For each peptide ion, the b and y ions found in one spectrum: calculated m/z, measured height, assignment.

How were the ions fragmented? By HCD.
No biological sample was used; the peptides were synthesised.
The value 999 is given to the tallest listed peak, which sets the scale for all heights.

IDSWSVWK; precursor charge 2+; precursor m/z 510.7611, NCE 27
147.113	60	y(1)
229.118	450	b(2)
316.150	60	b(3)
333.192	230	y(2)
396.706	20	y(6)(2+)
432.261	50	y(3)
519.293	220	y(4)
705.372	150	y(5)
792.404	949	y(6)
907.431	999	y(7)

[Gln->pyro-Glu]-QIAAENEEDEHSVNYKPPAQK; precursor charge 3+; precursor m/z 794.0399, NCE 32
147.113	40	y(1)
225.123	60	b(2)
270.661	10	y(5)(2+)
275.171	40	y(2)
296.160	849	b(3)
346.208	30	y(3)
367.198	230	b(4)
443.261	100	y(4)
473.261	20	y(8)(2+)
496.240	40	b(5)
540.314	999	y(5)
566.311	30	y(10)(2+)
634.841	80	y(11)(2+)
668.409	100	y(6)
699.362	70	y(12)(2+)
739.326	40	b(7)
756.876	80	y(13)(2+)
821.397	110	y(14)(2+)
831.472	50	y(7)
885.918	100	y(15)(2+)
942.940	290	y(16)(2+)
945.515	90	y(8)
1007.461	170	y(17)(2+)
1042.980	70	y(18)(2+)
1044.584	40	y(9)
1078.498	20	y(19)(2+)
1131.616	80	y(10)
1268.675	30	y(11)
1397.717	10	y(12)

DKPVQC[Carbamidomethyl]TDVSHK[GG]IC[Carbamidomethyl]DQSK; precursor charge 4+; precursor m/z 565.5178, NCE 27
147.113	120	y(1)
234.145	70	y(2)
244.129	190	b(2)
284.658	250	b(5)(2+)
362.203	70	y(3)
364.673	80	b(6)(2+)
440.250	210	b(4)
477.230	30	y(4)
496.745	30	y(7)(2+)
511.244	30	y(12)(3+)
564.587	180	y(13)(3+)
568.309	250	b(5)
607.274	40	y(14)(3+)
608.791	370	y(9)(2+)
658.325	410	y(10)(2+)
672.647	699	y(16)(3+)
715.838	999	y(11)(2+)
728.340	80	b(6)
750.345	110	y(6)
766.362	949	y(12)(2+)
846.377	659	y(13)(2+)
910.407	80	y(14)(2+)
944.414	70	b(8)
992.483	60	y(7)

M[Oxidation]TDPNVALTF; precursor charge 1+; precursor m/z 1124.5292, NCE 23
364.117	50	b(3)
575.213	110	b(5)
674.281	819	b(6)
745.319	679	b(7)
761.419	410	y(7)
858.403	999	b(8)
876.446	70	y(8)
959.450	569	b(9)

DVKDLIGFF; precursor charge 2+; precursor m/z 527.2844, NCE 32
166.086	999	y(1)
215.103	60	b(2)
313.155	270	y(2)
343.198	30	b(3)
370.176	40	y(3)
458.225	170	b(4)
483.260	20	y(4)
571.309	230	b(5)
684.393	140	b(6)
741.414	350	b(7)
839.466	190	y(7)
888.483	110	b(8)